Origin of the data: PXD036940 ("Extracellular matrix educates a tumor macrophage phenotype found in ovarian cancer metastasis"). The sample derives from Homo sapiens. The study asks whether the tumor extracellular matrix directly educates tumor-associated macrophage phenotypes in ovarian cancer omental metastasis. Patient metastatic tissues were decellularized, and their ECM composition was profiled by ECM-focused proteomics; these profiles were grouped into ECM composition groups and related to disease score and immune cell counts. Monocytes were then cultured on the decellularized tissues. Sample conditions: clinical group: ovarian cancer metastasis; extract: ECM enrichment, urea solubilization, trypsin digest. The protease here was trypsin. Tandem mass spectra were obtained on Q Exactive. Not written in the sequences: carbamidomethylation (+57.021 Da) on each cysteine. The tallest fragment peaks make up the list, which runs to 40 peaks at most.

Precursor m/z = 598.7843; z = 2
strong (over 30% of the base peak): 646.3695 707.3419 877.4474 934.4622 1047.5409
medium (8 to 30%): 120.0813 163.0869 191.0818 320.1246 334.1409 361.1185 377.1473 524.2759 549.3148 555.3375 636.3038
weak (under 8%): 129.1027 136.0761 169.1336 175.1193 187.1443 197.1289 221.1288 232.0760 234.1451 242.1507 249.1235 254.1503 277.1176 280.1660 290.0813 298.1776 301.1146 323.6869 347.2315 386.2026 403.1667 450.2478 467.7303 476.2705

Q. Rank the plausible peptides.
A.
1. [Carbamyl]-FEGIACEISK | 85%
2. something else | 15%

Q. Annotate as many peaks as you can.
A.
877.4474	y8
707.3419	y6
636.3038	y5
377.1473	b3
120.0813	imm. F
163.0869	a1
320.1246	b2
361.1185	internal-ACE
191.0818	b1
476.2705	y4
234.1451	y2
290.0813	internal-CE
232.0760	internal-AC
129.1027	y1-H2O
347.2315	y3
242.1507	internal-GIA
403.1667	internal-CEI

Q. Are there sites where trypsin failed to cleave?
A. No missed sites.

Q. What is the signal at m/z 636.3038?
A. You are looking at y5 at m/z 636.3038, which corresponds to the last 5 residues (CEISK), charge 1+.

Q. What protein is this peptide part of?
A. Complement component C9 (C9, P02748), residues 534 to 543.